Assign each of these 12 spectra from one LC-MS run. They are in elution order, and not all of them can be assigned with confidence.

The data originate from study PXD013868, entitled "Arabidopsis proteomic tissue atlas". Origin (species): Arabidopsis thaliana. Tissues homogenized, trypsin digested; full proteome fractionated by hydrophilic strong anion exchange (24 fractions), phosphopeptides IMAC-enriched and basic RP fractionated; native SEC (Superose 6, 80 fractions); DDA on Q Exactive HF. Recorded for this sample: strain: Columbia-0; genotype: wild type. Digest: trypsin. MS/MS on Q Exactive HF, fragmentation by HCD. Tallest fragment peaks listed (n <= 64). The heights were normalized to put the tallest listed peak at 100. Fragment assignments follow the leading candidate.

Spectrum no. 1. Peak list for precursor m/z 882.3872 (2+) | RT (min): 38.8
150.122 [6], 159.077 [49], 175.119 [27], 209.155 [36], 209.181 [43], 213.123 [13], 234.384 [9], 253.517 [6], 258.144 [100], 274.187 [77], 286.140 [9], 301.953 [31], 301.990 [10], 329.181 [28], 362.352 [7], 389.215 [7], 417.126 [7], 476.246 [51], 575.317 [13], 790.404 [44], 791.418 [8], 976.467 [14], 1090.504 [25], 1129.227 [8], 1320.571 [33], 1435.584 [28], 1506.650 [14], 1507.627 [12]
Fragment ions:
175.119 → y1 +R
274.187 → y2 +V
389.215 → y3 +D
476.246 → y4 +S
575.317 → y5 +V
790.404 → y7 +SQ
976.467 → y9 +GE
1090.504 → y10 +N
1320.571 → y12 +N[+0.9840]D
1435.584 → y13 +D
1506.650 → y14 +A
159.077 → b2 +SA
258.144 → b3 +V
329.181 → b4 +A
286.140 → internal VAD
417.126 → internal ADN[+0.9840]D
Top hit: SAVADN[+0.9840]DNGESQVSDVR (prob. 0.90); SAVADNDN[+0.9840]GESQVSDVR (prob. 0.05)
Monoisotopic mass: 1762.7606 Da | Share of listed intensity explained: 74% | Residues whose order the peaks leave open: S1-A2, N6-D7, G9-E10, S11-Q12

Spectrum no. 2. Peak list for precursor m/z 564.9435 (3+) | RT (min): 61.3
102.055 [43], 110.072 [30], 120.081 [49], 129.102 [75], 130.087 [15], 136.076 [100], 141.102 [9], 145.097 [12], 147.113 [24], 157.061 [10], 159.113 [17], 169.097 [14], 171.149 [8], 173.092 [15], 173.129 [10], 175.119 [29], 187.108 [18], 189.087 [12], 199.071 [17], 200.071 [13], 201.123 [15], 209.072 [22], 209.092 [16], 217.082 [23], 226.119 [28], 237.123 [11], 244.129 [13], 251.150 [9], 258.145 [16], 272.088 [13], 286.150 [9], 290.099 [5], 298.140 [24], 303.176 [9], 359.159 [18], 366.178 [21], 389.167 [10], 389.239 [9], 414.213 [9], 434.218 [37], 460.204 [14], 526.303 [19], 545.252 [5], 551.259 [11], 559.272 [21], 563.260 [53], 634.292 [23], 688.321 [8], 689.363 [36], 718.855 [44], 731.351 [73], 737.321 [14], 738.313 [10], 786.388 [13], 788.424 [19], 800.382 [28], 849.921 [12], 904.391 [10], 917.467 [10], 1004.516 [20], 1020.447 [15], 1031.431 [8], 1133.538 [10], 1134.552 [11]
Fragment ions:
147.113 → y1 +K
389.239 → y3 +LE
526.303 → y4 +H
689.363 → y5 +Y
788.424 → y6 +V
917.467 → y7 +E
1004.516 → y8 +S
1133.538 → y9 +E
244.129 → b2 +DK
359.159 → b3 +D
460.204 → b4 +T
559.272 → b5 +V
688.321 → b6 +E
904.391 → b8 +SE
129.102 → y1-H2O
130.087 → y1-NH3
258.145 → y2-H2O
226.119 → b2-H2O
414.213 → internal YHL
102.055 → immonium E
110.072 → immonium H
136.076 → immonium Y
1134.552 → y9+i
Top hit: DKDTVESEVYHLEK at M+1 (prob. 0.99)
Monoisotopic mass: 1690.8050 Da | Share of listed intensity explained: 42% | Residues whose order the peaks leave open: D1-K2, L12-E13

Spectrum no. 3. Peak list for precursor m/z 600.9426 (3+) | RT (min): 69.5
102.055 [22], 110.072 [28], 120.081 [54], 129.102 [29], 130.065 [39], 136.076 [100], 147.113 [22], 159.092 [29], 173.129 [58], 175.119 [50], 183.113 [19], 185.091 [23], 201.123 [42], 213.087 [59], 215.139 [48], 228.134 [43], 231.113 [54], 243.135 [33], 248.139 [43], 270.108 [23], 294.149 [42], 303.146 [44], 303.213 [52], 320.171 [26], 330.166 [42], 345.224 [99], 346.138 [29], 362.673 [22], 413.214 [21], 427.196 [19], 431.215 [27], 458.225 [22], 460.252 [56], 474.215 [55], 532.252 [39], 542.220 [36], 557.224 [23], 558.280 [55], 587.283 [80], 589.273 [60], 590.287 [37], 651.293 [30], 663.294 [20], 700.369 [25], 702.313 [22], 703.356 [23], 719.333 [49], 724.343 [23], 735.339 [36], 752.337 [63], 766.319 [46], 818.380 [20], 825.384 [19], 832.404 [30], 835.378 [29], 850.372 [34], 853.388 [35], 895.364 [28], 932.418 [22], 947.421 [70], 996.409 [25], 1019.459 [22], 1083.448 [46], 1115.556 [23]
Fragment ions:
147.113 → y1 +K
294.149 → y2 +M[+15.9949]
431.215 → y3 +H
651.293 → y5 +GY
766.319 → y6 +N[+0.9840]
895.364 → y7 +E
996.409 → y8 +T
1083.448 → y9 +S
542.220 → y9²⁺
663.294 → y11²⁺ +EI
129.102 → y1-H2O
932.418 → y8-CH4SO
346.138 → b3-NH3
587.283 → b5-H2O
700.369 → b6-H2O
248.139 → a2
330.166 → internal SLE
102.055 → immonium E
110.072 → immonium H
120.081 → immonium F
136.076 → immonium Y
Top hit: QFSLEISTEN[+0.9840]GYHM[+15.9949]K (prob. 0.99)
Monoisotopic mass: 1799.8036 Da | Share of listed intensity explained: 33% | Residues whose order the peaks leave open: Q1-L4, E5-I6, G11-Y12

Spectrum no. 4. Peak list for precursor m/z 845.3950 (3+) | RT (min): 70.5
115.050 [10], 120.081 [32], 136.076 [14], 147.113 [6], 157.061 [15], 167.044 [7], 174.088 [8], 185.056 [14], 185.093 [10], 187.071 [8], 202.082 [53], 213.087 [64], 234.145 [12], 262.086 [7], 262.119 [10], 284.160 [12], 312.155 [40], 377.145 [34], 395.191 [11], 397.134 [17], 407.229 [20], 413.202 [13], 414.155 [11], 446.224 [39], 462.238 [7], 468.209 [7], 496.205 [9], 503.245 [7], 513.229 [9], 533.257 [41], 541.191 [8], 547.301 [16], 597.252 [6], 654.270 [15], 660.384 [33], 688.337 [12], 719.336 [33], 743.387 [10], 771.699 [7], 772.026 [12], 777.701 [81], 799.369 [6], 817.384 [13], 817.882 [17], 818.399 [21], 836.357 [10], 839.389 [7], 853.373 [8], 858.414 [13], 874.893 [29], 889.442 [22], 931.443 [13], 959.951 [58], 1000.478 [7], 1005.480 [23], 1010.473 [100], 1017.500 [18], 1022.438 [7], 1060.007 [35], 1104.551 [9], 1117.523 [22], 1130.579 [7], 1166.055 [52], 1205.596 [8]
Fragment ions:
547.301 → y4
660.384 → y5 +L
889.442 → y7 +ND
688.337 → y12²⁺
817.384 → y14²⁺ +EE
874.893 → y15²⁺ +D
931.443 → y16²⁺ +L
959.951 → y17²⁺ +G
1010.473 → y18²⁺ +T
1060.007 → y19²⁺ +V
1117.523 → y20²⁺ +D
1166.055 → y21²⁺ +P
777.701 → y21³⁺
202.082 → b2 +SN
414.155 → b4 +PD
513.229 → b5 +V
185.056 → b2-NH3
397.134 → b4-NH3
496.205 → b5-NH3
597.252 → b6-NH3
654.270 → b7-NH3
174.088 → a2
185.093 → internal PD-CO
187.071 → internal EG
213.087 → internal PD
312.155 → internal PDV
413.202 → internal PDVT
120.081 → immonium F
817.882 → y14²⁺+i
Top hit: SNPDVTGLDEEGRGESNDLPQFR at M+2 (prob. 0.99)
Monoisotopic mass: 2531.1524 Da | Share of listed intensity explained: 63% | Residues whose order the peaks leave open: S1-N2, G12-S16, N17-D18, P20-R23

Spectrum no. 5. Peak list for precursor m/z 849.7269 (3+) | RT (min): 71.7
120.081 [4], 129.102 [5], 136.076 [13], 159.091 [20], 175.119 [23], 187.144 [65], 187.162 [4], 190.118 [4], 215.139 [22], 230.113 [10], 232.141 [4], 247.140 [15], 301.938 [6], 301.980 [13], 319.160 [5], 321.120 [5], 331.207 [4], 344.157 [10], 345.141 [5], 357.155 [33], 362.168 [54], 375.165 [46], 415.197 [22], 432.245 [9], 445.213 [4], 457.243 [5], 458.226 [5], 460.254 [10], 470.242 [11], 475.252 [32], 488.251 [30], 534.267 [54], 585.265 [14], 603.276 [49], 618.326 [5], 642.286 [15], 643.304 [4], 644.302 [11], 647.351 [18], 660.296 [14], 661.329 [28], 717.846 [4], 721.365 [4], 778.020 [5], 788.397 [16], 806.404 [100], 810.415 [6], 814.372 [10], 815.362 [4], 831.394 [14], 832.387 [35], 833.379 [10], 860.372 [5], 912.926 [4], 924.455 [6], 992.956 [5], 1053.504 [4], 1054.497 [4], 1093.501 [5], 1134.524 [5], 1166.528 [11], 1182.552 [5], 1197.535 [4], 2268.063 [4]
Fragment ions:
175.119 → y1 +R
534.267 → y4 +PFD
647.351 → y5 +I
810.415 → y6 +Y
924.455 → y7 +N
1053.504 → y8 +E
1182.552 → y9 +E
912.926 → y14²⁺
992.956 → y15²⁺ +C[+57.0215]
1166.528 → y18²⁺ +M[+15.9949]TV
778.020 → y18³⁺
215.139 → b2 +TI
362.168 → b3 +M[+15.9949]
1134.524 → y18-CH4SO²⁺
344.157 → b3-H2O
445.213 → b4-H2O
860.372 → b14-NH3²⁺
187.144 → a2
488.251 → internal NYIP
120.081 → immonium F
136.076 → immonium Y
Top hit: TIM[+15.9949]TVC[+57.0215]HVYDKEENYIPFDR at M+1 (prob. 0.99)
Monoisotopic mass: 2545.1617 Da | Share of listed intensity explained: 36% | Protein match: Omega-6 fatty acid desaturase, chloroplastic (FAD6, P46312) | Residues whose order the peaks leave open: T1-I2, T4-V5, H7-K11, P17-D19

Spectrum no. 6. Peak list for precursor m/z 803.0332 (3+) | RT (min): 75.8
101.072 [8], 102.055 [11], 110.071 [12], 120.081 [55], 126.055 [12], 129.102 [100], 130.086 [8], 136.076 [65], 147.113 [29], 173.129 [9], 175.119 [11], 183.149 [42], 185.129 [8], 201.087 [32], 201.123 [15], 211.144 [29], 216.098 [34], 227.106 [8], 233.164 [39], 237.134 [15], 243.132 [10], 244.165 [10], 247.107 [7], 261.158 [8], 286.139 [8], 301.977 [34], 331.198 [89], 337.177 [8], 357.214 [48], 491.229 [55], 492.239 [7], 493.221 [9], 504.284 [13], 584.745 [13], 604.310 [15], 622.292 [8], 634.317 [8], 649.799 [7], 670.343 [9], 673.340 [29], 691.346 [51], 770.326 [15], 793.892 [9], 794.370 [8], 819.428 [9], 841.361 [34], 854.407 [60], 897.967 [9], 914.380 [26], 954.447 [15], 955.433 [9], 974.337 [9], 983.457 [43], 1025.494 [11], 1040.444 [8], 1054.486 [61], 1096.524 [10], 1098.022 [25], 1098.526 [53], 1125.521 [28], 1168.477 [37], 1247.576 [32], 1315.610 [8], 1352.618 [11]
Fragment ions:
147.113 → y1 +K
331.198 → y3 +PS
491.229 → y4 +C[+57.0215]
604.310 → y5 +I
691.346 → y6 +S
854.407 → y7 +Y
983.457 → y8 +E
1054.486 → y9 +A
1125.521 → y10 +A
794.370 → y14²⁺
504.284 → b4
1168.477 → b10
584.745 → b10²⁺
1352.618 → b12 +LA
129.102 → y1-H2O
130.086 → y1-NH3
673.340 → y6-H2O
914.380 → y16-H2O²⁺
173.129 → internal SI-CO
185.129 → internal LA
201.087 → internal AE
201.123 → internal SI
233.164 → internal FL-CO
261.158 → internal FL
286.139 → internal LDG
102.055 → immonium E
120.081 → immonium F
136.076 → immonium Y
Top hit: KFLDGEEM[+15.9949]SDLAAEYSIC[+57.0215]PSK at M+1 (prob. 0.99)
Monoisotopic mass: 2405.0767 Da | Share of listed intensity explained: 61% | Residues whose order the peaks leave open: K1-D4, G5-E7, M8-D10, P19-S20

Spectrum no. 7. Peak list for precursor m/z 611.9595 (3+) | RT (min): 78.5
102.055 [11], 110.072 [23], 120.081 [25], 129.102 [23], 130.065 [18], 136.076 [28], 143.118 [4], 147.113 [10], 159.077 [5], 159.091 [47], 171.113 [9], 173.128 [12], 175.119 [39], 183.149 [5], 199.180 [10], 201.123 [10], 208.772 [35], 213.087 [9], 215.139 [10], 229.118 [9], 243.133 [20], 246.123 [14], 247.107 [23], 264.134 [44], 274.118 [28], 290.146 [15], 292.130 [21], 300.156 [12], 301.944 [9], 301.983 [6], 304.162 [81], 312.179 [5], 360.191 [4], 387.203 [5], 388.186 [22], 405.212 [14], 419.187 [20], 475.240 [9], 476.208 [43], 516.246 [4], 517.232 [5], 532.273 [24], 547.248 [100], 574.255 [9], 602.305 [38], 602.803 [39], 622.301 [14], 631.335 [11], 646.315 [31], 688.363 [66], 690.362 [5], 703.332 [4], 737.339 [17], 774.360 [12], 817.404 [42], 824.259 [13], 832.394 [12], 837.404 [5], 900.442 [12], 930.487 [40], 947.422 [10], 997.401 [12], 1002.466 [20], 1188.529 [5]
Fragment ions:
175.119 → y1 +R
290.146 → y2 +D
419.187 → y3 +E
476.208 → y4 +G
547.248 → y5 +A
646.315 → y6 +V
832.394 → y7 +W
947.422 → y8 +D
517.232 → b5
703.332 → b7 +SV
774.360 → b8 +A
1002.466 → b10 +LD
300.156 → internal ALD
102.055 → immonium E
159.091 → immonium W
Top hit: TKDN[+0.9840]GSVALDWVAGEDR (prob. 0.85)
Monoisotopic mass: 1832.8541 Da | Share of listed intensity explained: 30% | Residues whose order the peaks leave open: T1-G5, S6-V7

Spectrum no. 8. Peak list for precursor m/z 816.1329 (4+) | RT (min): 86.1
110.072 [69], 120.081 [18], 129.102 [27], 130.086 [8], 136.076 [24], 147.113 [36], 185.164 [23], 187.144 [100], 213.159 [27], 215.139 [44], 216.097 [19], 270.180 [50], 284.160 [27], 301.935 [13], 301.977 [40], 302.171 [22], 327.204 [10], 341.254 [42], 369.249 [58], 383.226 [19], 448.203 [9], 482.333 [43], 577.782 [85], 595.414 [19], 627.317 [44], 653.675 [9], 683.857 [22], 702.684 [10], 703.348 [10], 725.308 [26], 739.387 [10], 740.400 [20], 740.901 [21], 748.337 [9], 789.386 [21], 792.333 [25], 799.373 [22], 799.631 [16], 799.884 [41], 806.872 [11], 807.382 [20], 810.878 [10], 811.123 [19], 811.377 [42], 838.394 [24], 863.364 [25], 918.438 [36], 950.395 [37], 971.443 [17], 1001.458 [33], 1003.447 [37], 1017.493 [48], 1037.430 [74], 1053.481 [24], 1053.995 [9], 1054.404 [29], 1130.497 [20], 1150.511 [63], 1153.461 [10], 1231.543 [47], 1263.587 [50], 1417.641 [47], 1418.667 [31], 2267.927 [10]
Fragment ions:
147.113 → y1 +K
1054.404 → y8
1153.461 → y9 +V
1003.447 → y17²⁺
789.386 → b6
918.438 → b7 +E
1017.493 → b8 +V
577.782 → b9²⁺ +H
627.317 → b10²⁺ +V
683.857 → b11²⁺ +I
740.400 → b12²⁺ +L
653.675 → b17³⁺
702.684 → b18³⁺ +M[+15.9949]
129.102 → y1-H2O
130.086 → y1-NH3
971.443 → y17-CH4SO²⁺
810.878 → precursor-H2O⁴⁺
811.123 → precursor-NH3⁴⁺
110.072 → immonium H
120.081 → immonium F
740.901 → b12²⁺+i
811.377 → precursor-NH3⁴⁺+i
Top hit: QREIFDEVHVILLGDHGM[+15.9949]VTNC[+57.0215]EC[+57.0215]NEK at M+3 (prob. 0.90)
Monoisotopic mass: 3257.4904 Da | Share of listed intensity explained: 33% | Residues whose order the peaks leave open: Q1-D6, L13-G17, T20-E26

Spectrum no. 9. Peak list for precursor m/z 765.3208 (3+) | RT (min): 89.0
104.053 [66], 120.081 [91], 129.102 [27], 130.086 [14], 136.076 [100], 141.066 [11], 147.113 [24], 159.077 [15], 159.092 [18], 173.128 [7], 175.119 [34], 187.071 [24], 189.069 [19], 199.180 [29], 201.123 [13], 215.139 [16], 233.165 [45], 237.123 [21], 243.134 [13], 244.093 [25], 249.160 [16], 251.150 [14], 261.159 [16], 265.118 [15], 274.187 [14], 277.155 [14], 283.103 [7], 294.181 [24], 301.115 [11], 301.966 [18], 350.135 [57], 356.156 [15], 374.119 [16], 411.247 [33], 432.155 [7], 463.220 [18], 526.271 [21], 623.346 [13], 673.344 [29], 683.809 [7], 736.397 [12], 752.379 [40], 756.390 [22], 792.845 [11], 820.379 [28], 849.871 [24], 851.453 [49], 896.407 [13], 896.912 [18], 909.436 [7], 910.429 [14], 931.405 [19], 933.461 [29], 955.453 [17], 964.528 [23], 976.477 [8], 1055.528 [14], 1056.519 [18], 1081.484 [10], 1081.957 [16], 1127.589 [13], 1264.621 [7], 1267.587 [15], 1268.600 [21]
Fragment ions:
175.119 → y1 +R
274.187 → y2 +V
411.247 → y3 +H
526.271 → y4 +D
673.344 → y5 +F
820.379 → y6 +M[+15.9949]
933.461 → y7 +L
683.809 → y11²⁺
792.845 → y13²⁺ +SM
849.871 → y14²⁺ +N
931.405 → y15²⁺ +Y
189.069 → b2 +MG
432.155 → b5 +N[+0.9840]GA
244.093 → internal N[+0.9840]GA
301.115 → internal GN[+0.9840]GA
104.053 → immonium M
120.081 → immonium F
136.076 → immonium Y
Top hit: MGN[+0.9840]GAYNSMDNGFLM[+15.9949]FDHVR at M+1 (prob. 0.90)
Monoisotopic mass: 2291.9398 Da | Share of listed intensity explained: 40% | Residues whose order the peaks leave open: M1-G2, N3-A5, S8-M9, D10-F13

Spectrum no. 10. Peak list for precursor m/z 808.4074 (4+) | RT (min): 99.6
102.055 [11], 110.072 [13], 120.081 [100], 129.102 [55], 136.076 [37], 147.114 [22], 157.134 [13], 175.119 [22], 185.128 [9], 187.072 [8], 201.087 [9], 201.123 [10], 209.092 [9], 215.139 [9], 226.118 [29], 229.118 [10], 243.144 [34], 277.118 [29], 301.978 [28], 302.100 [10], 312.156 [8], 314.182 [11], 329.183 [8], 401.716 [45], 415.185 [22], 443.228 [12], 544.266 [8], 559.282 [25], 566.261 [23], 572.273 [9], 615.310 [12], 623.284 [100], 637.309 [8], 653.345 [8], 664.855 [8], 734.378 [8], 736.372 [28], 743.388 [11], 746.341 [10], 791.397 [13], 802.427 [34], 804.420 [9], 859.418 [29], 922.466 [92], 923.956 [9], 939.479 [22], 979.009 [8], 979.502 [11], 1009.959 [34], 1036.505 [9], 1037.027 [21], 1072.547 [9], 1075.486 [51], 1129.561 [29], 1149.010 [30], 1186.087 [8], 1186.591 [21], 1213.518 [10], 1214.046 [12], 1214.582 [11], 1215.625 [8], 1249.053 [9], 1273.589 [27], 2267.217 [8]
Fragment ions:
175.119 → y1 +R
802.427 → y7
401.716 → y7²⁺
939.479 → y8 +H
1215.625 → y10 +LY
664.855 → y11²⁺ +L
922.466 → y16²⁺
615.310 → y16³⁺
979.009 → y17²⁺ +I
1036.505 → y18²⁺ +D
1129.561 → y20²⁺ +DA
1186.087 → y21²⁺ +L
243.144 → b2 +NK
314.182 → b3 +A
443.228 → b4 +E
572.273 → b5 +E
746.341 → b7 +SS
859.418 → b8 +I
544.266 → b10²⁺ +LD
1273.589 → b12 +AD
637.309 → b12²⁺
1214.582 → b22²⁺
226.118 → b2-NH3
302.100 → internal DAD
329.183 → internal KAE
415.185 → internal LDAD
102.055 → immonium E
110.072 → immonium H
136.076 → immonium Y
979.502 → y17²⁺+i
1186.591 → y21²⁺+i
Top hit: NKAEESSILDADIGGYTHLLYHPC[+57.0215]LLSGR at M+1 (prob. 0.99)
Monoisotopic mass: 3228.5874 Da | Share of listed intensity explained: 46% | Residues whose order the peaks leave open: N1-K2, G14-H18, L20-Y21, P23-G28

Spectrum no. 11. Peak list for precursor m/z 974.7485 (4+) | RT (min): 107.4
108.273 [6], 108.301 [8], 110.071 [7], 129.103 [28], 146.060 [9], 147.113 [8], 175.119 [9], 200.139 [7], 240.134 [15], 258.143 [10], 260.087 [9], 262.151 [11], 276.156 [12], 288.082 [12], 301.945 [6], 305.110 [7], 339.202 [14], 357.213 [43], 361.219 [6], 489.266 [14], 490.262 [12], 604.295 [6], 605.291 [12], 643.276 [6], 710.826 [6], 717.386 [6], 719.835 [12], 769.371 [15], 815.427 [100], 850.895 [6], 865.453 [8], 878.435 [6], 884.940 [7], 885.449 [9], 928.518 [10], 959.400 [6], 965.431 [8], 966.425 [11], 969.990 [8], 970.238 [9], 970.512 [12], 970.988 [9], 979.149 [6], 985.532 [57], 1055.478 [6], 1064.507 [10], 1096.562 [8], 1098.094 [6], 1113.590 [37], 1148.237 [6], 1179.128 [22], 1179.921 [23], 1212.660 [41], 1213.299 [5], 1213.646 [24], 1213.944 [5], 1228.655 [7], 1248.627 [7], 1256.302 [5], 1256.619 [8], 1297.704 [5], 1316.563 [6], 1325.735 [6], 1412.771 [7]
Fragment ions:
147.113 → y1 +K
276.156 → y2 +E
489.266 → y4 +NV
604.295 → y5 +D
717.386 → y6 +I
1179.128 → y20²⁺
1228.655 → y21²⁺ +V
1179.921 → y30³⁺
258.143 → b2 +KE
357.213 → b3 +V
959.400 → b8
719.835 → b12²⁺
769.371 → b13²⁺ +V
850.895 → b14²⁺ +Y
129.103 → y1-H2O
240.134 → b2-H2O
339.202 → b3-H2O
710.826 → b12-H2O²⁺
1256.619 → b21-NH3²⁺
969.990 → precursor-NH3⁴⁺
110.071 → immonium H
970.238 → precursor-NH3⁴⁺+i
Top hit: KEVPC[+57.0215]ETDQLTHVYTFVLRPDATYSILIDNVEK at M+2 (prob. 0.90)
Monoisotopic mass: 3892.9557 Da | Share of listed intensity explained: 34% | Residues whose order the peaks leave open: K1-E2, P4-D8, Q9-H12, T15-L27, N30-V31

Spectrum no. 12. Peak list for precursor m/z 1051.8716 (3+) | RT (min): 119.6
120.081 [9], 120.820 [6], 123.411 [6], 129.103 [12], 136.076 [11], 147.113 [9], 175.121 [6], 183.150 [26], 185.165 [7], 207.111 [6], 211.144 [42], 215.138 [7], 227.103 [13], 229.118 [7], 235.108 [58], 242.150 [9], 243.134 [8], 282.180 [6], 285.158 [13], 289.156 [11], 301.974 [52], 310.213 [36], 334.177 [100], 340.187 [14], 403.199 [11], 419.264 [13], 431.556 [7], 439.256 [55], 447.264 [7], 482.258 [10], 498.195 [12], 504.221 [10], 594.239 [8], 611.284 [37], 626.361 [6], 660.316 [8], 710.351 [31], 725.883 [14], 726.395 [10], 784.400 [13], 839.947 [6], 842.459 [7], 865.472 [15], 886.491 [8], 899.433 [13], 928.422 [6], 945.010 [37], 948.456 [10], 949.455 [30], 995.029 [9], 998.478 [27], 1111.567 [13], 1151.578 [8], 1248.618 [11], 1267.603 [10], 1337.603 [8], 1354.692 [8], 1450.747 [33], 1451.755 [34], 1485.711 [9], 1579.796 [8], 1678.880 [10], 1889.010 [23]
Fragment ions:
175.121 → y1 +R
482.258 → y7²⁺
1248.618 → y10 +DGL
1678.880 → y14
839.947 → y14²⁺
1354.692 → y23²⁺
243.134 → b2 +EL
334.177 → b6²⁺
784.400 → b14-H2O²⁺
215.138 → a2
120.081 → immonium F
136.076 → immonium Y
Top hit: ELSLHSIGSKQEYIVMSDGLFRAMPWR at M+3 (prob. 0.60)